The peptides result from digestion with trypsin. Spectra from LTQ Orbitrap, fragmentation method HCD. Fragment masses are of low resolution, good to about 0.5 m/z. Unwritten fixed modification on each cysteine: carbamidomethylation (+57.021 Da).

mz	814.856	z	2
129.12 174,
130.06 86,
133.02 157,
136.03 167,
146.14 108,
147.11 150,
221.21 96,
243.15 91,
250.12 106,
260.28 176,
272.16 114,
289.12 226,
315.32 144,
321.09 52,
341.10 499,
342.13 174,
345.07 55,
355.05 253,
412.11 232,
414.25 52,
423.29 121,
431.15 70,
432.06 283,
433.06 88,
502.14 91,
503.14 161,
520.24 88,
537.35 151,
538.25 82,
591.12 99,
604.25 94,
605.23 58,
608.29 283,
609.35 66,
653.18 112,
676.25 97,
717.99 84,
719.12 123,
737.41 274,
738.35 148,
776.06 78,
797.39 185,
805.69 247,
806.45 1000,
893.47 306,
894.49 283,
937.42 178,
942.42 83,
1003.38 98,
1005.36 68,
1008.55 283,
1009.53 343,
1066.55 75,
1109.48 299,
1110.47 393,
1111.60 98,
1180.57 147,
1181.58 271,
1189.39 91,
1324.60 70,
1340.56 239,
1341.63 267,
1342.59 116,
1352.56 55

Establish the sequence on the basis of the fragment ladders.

The precursor, m/z 814.856 with charge state 2+, has neutral mass 1627.697 Da.

Stepping through the y ions from the C-terminus, beginning from water plus a proton (19.018):
y1 147.11: +128.09 = K/Q
y2 260.28: +113.17 = L/I
y3 423.29: +163.01 = Y
y4 537.35: +114.06 = N
y5 608.29: +70.94 = A
y6 737.41: +129.12 = E
y? 893.47: +156.06 = a gap (could be R, or G + V, in either order)
y? 1008.55: +115.08 = D
y? 1109.48: +100.93 = T
y? 1180.57: +71.09 = A
y? 1340.56: +159.99 = C(+57.02)
Interval from the last y ion to the full peptide (MH+): 288.14 = a gap (could be C(+57.02) + K/Q, in either order)

b ions read from the N-terminal end; the starting point is a proton (1.007):
b2 289.12: +288.11 = a gap (could be C(+57.02) + K/Q, in either order)
b4 520.24: +231.12 = a gap (could be A + C(+57.02), in either order)

That gives <gap 288.11>CATD<gap 156.06>EANYL(K/Q); these steps do not settle the rest. L is written for L/I.

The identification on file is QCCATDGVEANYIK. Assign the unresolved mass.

288.11: QC(cam), 288.089 by calculation
156.06: GV, 156.090 by calculation
The peptide's calculated mass is 1627.697 Da.

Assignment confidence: 0.99
Matched peaks: 129.12 y1-H2O | 136.03 imm(Y) | 147.11 y1 | 243.15 y2-NH3 | 260.28 y2 | 272.16 b2-NH3 | 289.12 b2 | 423.29 y3 | 431.15 b3-H2O | 432.06 b3-NH3 | 433.06 b3-NH3 iso1 | 502.14 b4-H2O | 503.14 b4-NH3 | 520.24 b4 | 537.35 y4 | 604.25 b5-NH3 | 608.29 y5 | 609.35 y5 iso1 | 719.12 b6-NH3 | 737.41 y6 | 738.35 y6 iso1 | 776.06 b7-NH3 | 805.69 precursor-H2O++ | 893.47 y8 | 1003.38 b9-H2O | 1008.55 y9 | 1109.48 y10 | 1180.57 y11 | 1189.39 b11-NH3 | 1340.56 y12 | 1352.56 b12-NH3